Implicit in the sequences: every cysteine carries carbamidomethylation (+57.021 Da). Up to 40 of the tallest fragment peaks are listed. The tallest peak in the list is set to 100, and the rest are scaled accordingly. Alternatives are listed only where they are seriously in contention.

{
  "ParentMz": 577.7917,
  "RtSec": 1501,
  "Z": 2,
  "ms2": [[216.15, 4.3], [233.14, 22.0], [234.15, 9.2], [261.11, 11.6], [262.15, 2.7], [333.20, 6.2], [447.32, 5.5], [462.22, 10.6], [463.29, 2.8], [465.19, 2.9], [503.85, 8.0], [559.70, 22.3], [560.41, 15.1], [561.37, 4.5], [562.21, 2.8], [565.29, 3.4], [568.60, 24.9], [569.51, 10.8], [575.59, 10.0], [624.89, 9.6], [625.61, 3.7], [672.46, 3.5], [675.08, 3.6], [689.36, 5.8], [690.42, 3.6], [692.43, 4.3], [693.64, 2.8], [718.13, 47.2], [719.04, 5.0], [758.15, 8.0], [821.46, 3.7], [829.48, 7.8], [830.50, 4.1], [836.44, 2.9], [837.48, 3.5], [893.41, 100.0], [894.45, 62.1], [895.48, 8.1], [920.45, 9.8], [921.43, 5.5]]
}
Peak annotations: [(234.15, "y2"), (333.20, "y3"), (462.22, "y4"), (689.36, "y6"), (836.44, "y7"), (893.41, "y8"), (503.85, "y9²⁺"), (261.11, "b2"), (465.19, "b4"), (692.43, "b6"), (821.46, "b7"), (920.45, "b8"), (216.15, "y2-H2O"), (233.14, "a2"), (565.29, "a5"), (568.60, "p-H2O²⁺"), (463.29, "y4 M+1"), (894.45, "y8 M+1"), (921.43, "b8 M+1")]
Possible sequences:
  FIGM(ox)QVEVSK isolated at M+1: likely, 70%
  FIGM(ox)Q(deam)VEVSK: unlikely, 15%
The 1 Da shift has two readings: isotope or deamidation.
Measured neutral mass: 1153.569 Da (M+1 peak)

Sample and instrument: Organism: Arabidopsis thaliana. The study examines autophosphorylation sites of recombinant Arabidopsis phototropin2 (Phot2). Wild-type Phot2 or a kinase-dead derivative (Phot2-DN) was incubated with ATP under different conditions, such as blue light or darkness, and then analysed for phosphorylation. The digestion used trypsin. For these measurements the instrument was LTQ Orbitrap and fragmentation was done by CID. Fragments were measured at unit resolution, so match them within 0.5 m/z.